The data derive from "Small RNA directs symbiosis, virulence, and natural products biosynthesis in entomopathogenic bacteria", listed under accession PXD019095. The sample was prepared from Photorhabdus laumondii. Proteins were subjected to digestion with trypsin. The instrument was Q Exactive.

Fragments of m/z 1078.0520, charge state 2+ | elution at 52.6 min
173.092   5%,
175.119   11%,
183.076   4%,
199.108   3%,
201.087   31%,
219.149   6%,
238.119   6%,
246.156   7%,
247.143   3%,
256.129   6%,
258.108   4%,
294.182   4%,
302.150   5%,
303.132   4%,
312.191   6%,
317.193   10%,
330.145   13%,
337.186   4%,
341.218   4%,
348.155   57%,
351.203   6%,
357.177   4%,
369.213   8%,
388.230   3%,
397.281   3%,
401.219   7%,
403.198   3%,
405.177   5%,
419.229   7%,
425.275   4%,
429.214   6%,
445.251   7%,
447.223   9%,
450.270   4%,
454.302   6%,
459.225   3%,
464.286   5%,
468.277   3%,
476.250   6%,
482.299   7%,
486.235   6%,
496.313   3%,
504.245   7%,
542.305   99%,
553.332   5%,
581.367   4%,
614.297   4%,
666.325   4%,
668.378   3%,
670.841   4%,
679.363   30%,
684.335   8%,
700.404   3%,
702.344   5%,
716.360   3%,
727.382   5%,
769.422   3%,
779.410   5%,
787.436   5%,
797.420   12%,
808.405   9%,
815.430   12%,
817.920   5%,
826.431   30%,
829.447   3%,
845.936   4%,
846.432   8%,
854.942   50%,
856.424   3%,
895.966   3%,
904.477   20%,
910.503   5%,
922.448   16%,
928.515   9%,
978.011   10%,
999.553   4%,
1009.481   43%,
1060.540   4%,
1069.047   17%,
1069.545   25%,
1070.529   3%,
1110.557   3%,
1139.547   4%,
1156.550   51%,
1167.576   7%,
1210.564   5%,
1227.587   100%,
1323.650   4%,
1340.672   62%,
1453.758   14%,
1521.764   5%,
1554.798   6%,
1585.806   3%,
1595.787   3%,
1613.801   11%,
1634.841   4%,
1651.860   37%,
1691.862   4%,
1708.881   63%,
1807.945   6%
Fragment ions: y12 1227.587, y6 542.305, y17 1708.881, y13 1340.672, b3 348.155, y11 1156.550, y17++ 854.942, y10 1009.481, y16 1651.860, b2 201.087, y7 679.363, y16++ 826.431, parent-NH3++ 1069.545, y18++ 904.477, parent-H2O++ 1069.047, y9 922.448, y14 1453.758, b3-H2O 330.145, b8-H2O 797.420, b8 815.430, y1 175.119, b15 1613.801, y19++ 978.011, y3 317.193, b9 928.515, b4 447.223, y8 808.405, internal GPTL 369.213, y17-NH3++ 846.432, b7-H2O 684.335, y2 246.156, b5 504.245, a4 419.229, y5 445.251, internal FVGP 401.219, internal PTL 312.191, internal GPT 256.129, internal FV-CO 219.149, y18 1807.945, b4-H2O 429.214, b5-H2O 486.235, a5 476.250, y15 1554.798, internal GPT-H2O 238.119, a2 173.092, b7 702.344, y12-NH3 1210.564, y14++ 727.382, y16-NH3++ 817.920, b9-H2O 910.503, a8 787.436, internal PTLI 425.275, b10 999.553, y17-NH3 1691.862, internal PTL-H2O 294.182, y13++ 670.841, y13-NH3 1323.650, y17-H2O++ 845.936, b2-H2O 183.076, y16-NH3 1634.841, y12++ 614.297, a15 1585.806, internal PTLIA 496.313, y4 388.230, b15-H2O 1595.787, internal PT 199.108, internal FV 247.143, y18-NH3++ 895.966
Leading candidate: EAFVGPTLIAFSNEHPGAAAR
Conf.: 0.99
Other candidates: none found
Calculated mass: 2154.0858 Da
Organism: Photorhabdus laumondii
Measured neutral mass: 2154.089 Da